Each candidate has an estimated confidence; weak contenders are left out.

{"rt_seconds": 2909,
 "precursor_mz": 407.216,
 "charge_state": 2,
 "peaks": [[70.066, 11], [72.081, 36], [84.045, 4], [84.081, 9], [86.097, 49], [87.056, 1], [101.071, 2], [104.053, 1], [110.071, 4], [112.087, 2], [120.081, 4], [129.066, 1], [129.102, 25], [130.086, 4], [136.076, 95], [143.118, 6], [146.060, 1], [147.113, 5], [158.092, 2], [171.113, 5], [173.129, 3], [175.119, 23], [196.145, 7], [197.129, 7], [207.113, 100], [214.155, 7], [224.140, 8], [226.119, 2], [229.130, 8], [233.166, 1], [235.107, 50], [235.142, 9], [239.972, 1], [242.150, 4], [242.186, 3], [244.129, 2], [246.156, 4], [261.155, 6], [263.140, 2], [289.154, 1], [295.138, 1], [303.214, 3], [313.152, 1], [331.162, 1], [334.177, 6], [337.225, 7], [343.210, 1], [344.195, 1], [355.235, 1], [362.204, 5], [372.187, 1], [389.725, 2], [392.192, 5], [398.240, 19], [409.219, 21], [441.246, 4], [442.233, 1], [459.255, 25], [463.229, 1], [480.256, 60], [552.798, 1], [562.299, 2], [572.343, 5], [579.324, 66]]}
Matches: {"AYVAYAR": "confident, 98%"}
PTMs: none
Calculated monoisotopic mass: 812.4181 Da
Matched intensity: 66%
Bonds covered: 5 of 6
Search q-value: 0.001
Protein: LP03183p (CG32633-RA, D9PTS0)
Position in protein: 58-64
Neutral mass: 812.417 Da
Ion assignments: [(207.113, "a2"), (136.076, "immonium Y"), (579.324, "y5"), (480.256, "y4"), (235.107, "b2"), (72.081, "immonium V"), (175.119, "y1"), (409.219, "y3"), (235.142, "int YV-CO"), (229.130, "y2-NH3"), (143.118, "int VA-CO"), (334.177, "b3"), (171.113, "int VA"), (392.192, "y3-NH3"), (246.156, "y2"), (158.092, "y1-NH3"), (562.299, "y5-NH3"), (112.087, "immonium R-NH3"), (263.140, "int YV"), (463.229, "y4-NH3")]

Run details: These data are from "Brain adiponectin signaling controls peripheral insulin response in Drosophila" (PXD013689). The biological material was derived from Drosophila melanogaster. Sample conditions: material: whole larvae lysate; extract: anti-Myc immunoprecipitation. The protein sample was treated with trypsin for digestion. Recorded on Q Exactive.